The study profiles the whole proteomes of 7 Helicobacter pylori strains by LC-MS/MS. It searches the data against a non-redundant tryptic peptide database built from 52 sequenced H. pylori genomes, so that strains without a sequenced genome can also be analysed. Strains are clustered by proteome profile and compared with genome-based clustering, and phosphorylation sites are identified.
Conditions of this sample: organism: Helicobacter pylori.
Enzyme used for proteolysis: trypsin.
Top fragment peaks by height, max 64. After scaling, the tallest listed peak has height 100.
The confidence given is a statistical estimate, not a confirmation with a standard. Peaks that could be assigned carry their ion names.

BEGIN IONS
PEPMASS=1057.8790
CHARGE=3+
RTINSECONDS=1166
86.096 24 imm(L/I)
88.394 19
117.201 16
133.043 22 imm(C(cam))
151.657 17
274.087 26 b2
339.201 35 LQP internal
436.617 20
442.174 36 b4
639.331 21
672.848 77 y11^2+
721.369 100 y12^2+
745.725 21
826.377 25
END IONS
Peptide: (+42.01)-AC(+57.02)PALGLEALQPLQPEPPPEPAFSEAQK(+144.10)
Conf.: weak, 60%
Alternatives: n/a